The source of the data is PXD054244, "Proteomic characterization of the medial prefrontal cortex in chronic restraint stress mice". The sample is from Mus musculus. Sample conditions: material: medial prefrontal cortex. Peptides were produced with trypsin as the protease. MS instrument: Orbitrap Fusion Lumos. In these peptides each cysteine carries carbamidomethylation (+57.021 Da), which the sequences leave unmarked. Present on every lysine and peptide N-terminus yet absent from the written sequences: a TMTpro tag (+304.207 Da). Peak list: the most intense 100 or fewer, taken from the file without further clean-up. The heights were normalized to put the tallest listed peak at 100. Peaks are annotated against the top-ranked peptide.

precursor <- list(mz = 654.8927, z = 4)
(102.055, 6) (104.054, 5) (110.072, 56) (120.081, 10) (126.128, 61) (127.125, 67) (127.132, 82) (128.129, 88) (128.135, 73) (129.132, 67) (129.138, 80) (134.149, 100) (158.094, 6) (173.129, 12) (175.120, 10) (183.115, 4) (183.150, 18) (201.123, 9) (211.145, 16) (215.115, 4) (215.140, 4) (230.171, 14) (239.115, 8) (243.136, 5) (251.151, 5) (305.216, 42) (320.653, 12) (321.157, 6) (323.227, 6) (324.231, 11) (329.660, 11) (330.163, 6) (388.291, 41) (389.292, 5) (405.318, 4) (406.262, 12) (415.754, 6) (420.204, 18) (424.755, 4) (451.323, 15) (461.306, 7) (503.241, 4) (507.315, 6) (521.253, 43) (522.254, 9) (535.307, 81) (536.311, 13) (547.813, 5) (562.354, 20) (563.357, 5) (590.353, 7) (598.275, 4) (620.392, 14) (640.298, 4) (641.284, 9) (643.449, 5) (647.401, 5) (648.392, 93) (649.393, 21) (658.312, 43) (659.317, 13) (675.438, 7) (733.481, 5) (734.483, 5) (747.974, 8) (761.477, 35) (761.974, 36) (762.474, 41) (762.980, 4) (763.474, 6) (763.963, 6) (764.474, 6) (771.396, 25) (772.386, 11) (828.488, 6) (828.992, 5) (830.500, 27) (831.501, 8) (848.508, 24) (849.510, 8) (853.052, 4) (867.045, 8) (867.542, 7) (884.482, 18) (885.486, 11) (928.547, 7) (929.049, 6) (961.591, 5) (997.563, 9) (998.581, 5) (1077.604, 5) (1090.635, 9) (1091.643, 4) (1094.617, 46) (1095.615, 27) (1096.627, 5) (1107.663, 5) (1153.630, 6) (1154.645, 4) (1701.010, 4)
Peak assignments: imm E 102.055 | imm M 104.054 | imm H 110.072 | reporter ion 126.128 | reporter ion 127.125 | reporter ion 127.132 | reporter ion 128.129 | reporter ion 128.135 | reporter ion 129.132 | reporter ion 129.138 | reporter ion 134.149 | y(1)-NH3 158.094 | int. LS-CO 173.129 | y(1) 175.120 | int. LS-H2O 183.115 | int. PL-CO 183.150 | int. LS 201.123 | int. PL 211.145 | y(2)-NH3 215.115 | int. EI-CO 215.140 | int. HT 239.115 | int. EI 243.136 | int. LH 251.151 | whole tag 305.216 | y(6)-H2O^2 320.653 | y(6)-H2O^2 isotope 321.157 | int. PLL 324.231 | y(6)^2 329.660 | y(6)^2 isotope 330.163 | b(1) 406.262 | y(4) 420.204 | y(5)-H2O 503.241 | a(2) 507.315 | y(5) 521.253 | y(5) isotope 522.254 | b(2) 535.307 | b(2) isotope 536.311 | y(10)^2 547.813 | int. EK 562.354 | int. EK isotope 563.357 | y(13)^3 590.353 | a(3) 620.392 | y(6)-H2O 640.298 | y(6)-NH3 641.284 | int. KPL 643.449 | b(3) 648.392 | b(3) isotope 649.393 | y(6) 658.312 | y(6) isotope 659.317 | int. LEK 675.438 | a(4) 733.481 | b(4) 761.477 | int. SLEK 762.474 | int. SLEK isotope 763.474 | y(11)^2 763.963 | y(7) 771.396 | y(12)^2 828.488 | y(12)^2 isotope 828.992 | b(5)-H2O 830.500 | b(5)-H2O isotope 831.501 | b(5) 848.508 | b(5) isotope 849.510 | b(10)^2 867.045 | b(10)^2 isotope 867.542 | y(8) 884.482 | y(8) isotope 885.486 | y(14)^2 928.547 | y(14)^2 isotope 929.049 | b(6) 961.591 | y(9) 997.563 | b(7) 1090.635 | b(7) isotope 1091.643 | y(10) 1094.617 | y(10) isotope 1095.615 | y(10) 2nd isotope 1096.627
First choice: TEILSLEKPLLLHTGMGR
Match confidence: near certain
Calculated monoisotopic mass: 2615.5330 Da | Bond coverage: 15 of 17 | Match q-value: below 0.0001 | Neutral mass: 2615.542 Da | Residues whose order the peaks leave open: G15-G17